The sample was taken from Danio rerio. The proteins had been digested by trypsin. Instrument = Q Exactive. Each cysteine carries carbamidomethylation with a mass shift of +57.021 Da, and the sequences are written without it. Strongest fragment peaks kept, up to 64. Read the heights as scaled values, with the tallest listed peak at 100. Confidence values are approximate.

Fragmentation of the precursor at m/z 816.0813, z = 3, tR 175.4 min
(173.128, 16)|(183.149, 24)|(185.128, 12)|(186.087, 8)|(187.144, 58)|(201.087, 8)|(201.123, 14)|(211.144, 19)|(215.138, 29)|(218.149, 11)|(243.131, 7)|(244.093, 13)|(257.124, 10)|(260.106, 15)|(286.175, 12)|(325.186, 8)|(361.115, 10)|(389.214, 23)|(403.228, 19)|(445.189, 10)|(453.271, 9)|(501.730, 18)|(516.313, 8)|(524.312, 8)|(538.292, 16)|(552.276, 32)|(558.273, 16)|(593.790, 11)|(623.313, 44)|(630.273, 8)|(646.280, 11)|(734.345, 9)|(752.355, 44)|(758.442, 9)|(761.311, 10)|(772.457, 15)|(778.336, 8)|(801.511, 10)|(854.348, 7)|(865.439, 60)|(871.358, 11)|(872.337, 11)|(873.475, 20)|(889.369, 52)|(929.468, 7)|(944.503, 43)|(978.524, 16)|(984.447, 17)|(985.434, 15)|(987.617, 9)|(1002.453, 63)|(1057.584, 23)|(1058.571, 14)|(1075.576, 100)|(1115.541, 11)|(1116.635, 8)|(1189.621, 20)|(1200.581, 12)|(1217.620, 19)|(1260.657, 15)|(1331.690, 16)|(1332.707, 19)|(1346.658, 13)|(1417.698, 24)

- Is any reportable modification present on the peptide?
  Negative.

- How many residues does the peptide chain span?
  23 residues.

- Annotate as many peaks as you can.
  218.149: y2 +AK, 389.214: y4 +GN, 552.276: y5 +Y, 623.313: y6 +A, 752.355: y7 +E, 865.439: y8 +L, 978.524: y9 +L, 1075.576: y10 +P, 538.292: y10++, 1189.621: y11 +N, 1260.657: y12 +A, 1331.690: y13 +A, 260.106: b2 +MQ, 646.280: b6, 761.311: b7 +D, 889.369: b8 +Q, 1002.453: b9 +I, 1115.541: b10 +I, 201.123: y2-NH3, 734.345: y7-H2O, 871.358: b8-H2O, 872.337: b8-NH3, 984.447: b9-H2O, 985.434: b9-NH3, 183.149: internal PL-CO, 185.128: internal IA, 186.087: internal QG, 201.087: internal EA, 211.144: internal PL, 243.131: internal LE, 244.093: internal DQ, 257.124: internal AAN, 325.186: internal NPL, 445.189: internal SLED, 453.271: internal PLLE

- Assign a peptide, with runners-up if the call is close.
  #1 MQGSLEDQIIAANPLLEAYGNAK 99%
Further peaks fit a co-eluting peptide: TIAECLADELINAAK/2 at m/z 816.42, with 215.138: b2, 286.175: b3, 403.228: y4, 516.313: y5, 758.442: y7, 944.503: y9, 1057.584: y10, 1217.620: y11, 1346.658: y12, 1417.698: y13